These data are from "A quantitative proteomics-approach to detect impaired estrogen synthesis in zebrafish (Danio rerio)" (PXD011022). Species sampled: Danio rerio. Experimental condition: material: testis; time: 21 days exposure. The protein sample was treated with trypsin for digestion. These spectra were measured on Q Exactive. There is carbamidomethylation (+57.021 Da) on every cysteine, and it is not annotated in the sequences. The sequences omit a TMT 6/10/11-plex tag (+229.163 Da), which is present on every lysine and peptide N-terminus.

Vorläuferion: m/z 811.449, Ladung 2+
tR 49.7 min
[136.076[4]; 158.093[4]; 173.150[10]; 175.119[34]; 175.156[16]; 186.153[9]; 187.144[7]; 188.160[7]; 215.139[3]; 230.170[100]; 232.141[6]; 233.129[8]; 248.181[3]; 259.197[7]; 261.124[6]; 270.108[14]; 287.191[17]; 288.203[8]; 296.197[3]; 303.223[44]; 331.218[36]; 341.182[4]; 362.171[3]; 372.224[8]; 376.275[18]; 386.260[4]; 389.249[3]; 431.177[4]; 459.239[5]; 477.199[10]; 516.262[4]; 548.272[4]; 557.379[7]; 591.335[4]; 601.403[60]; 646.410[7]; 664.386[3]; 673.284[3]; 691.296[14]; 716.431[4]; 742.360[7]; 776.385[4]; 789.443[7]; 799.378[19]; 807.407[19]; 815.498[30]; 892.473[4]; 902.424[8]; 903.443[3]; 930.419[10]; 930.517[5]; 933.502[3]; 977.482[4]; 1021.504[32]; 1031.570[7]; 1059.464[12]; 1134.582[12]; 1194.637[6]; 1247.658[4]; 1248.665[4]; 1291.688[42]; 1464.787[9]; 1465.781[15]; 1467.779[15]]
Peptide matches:
1) TPYTDVDLVTIR [confident, 99%]
Formula: C70[13C]4H121N16[15N]O23; Calculated mass: 1620.8926 Da; Explained intensity: 65%; Backbone bonds with an ion: 11 of 11; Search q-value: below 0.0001; From protein: Isocitrate dehydrogenase [NAD] subunit, mitochondrial (idh3a, Q6NV33); Measured neutral mass: 1620.883 Da; Order not shown by the fragments: none
Assigned peaks: 136.076 [imm(Y)] | 158.093 [y1-17] | 175.119 [y1] | 187.144 [internal-TI-28] | 215.139 [internal-TI] | 230.170 [whole tag] | 233.129 [internal-PY-28] | 261.124 [internal-PY] | 288.203 [y2] | 303.223 [a1] | 331.218 [b1] | 362.171 [internal-PYT] | 372.224 [y3-17] | 389.249 [y3] | 431.177 [internal-TDVD] | 477.199 [internal-PYTD] | 591.335 [b3] | 601.403 [y5] | 691.296 [internal-PYTDVD] | 716.431 [y6] | 807.407 [b5] | 815.498 [y7] | 930.517 [y8] | 1021.504 [b7] | 1031.570 [y9] | 1134.582 [b8] | 1194.637 [y10] | 1291.688 [y11]
Apparently also in the isolation window: DNGPEGMEPDGVIESNWK (3+, m/z 811.39): 376.275 [y1] | 459.239 [b2] | 516.262 [b3] | 742.360 [b5] | 799.378 [b6] | 892.473 [y5] | 930.419 [b7] | 1059.464 [b8]